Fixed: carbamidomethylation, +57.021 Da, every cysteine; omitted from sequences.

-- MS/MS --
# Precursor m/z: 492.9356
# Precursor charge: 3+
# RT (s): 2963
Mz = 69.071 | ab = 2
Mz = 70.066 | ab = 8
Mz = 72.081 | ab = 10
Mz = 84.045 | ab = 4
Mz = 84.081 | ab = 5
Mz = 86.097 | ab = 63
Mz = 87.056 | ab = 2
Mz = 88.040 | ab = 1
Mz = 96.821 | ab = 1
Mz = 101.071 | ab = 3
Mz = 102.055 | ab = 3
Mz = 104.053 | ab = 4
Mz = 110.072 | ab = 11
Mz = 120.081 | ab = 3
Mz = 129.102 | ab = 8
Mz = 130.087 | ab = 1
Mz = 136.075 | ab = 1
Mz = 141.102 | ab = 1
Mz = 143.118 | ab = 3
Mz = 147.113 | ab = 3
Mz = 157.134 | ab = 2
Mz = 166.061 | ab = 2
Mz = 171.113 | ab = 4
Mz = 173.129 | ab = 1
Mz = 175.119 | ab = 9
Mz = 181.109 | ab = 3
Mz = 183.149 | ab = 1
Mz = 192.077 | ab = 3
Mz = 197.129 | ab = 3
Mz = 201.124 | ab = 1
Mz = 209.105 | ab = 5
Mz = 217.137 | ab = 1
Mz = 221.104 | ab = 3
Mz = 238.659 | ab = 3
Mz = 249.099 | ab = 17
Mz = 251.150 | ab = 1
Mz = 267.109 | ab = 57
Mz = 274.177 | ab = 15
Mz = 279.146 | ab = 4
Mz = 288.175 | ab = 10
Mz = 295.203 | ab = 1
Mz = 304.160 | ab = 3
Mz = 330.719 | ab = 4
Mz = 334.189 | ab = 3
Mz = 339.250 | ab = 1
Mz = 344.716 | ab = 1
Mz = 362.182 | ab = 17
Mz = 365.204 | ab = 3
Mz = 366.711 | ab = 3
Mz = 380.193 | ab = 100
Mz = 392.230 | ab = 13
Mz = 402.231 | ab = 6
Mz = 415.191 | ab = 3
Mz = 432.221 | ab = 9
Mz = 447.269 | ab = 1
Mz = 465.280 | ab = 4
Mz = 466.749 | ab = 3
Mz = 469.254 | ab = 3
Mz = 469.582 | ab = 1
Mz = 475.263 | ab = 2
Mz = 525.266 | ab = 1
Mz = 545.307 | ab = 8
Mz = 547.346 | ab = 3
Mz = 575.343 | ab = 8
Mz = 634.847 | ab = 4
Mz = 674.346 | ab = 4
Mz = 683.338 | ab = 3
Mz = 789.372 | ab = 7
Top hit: AHRPIIDELQER
Probability correct: 99%
Also possible: n/a
Elemental formula: C63H105N21O20 | Monoisotopic mass: 1475.7845 Da | Precursor mass error: +0.3 ppm | Explained intensity: 37% | Cleavages seen: 10 of 11 | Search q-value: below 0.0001 | Protein match: Biosynthetic arginine decarboxylase (speA, Q8XCX9) | Precursor neutral mass: 1475.785 Da
Ions assigned: 175.119: y1 | 304.160: y2 | 432.221: y3 | 545.307: y4 | 674.346: y5 | 789.372: y6 | 634.847: y10++ | 469.254: y11+++ | 209.105: b2 | 365.204: b3 | 575.343: b5 | 288.175: b5++ | 344.716: b6++ | 402.231: b7++ | 466.749: b8++ | 415.191: y3-NH3 | 181.109: a2 | 547.346: a5 | 70.066: Imm-P | 84.045: Imm-E-H2O | 86.097: Imm-L/I | 88.040: Imm-D | 101.071: Imm-Q | 102.055: Imm-E | 110.072: Imm-H

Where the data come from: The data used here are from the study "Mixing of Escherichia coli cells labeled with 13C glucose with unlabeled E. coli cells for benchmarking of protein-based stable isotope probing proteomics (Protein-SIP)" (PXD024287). Source organism: Escherichia coli. Benchmark for protein-based stable isotope probing (Protein-SIP) algorithms. Escherichia coli was grown to near-complete labeling on M9 glucose in which 1% or 10% of the glucose was single-carbon (13C2) or fully labeled (13C1-6) 13C glucose, in triplicate cultures. Labeled cells were then mixed with unlabeled cells at fixed ratios (50% to 99% unlabeled) to test quantification of partial labeling. Cleavage enzyme: trypsin. Measured on Q Exactive Plus (HCD).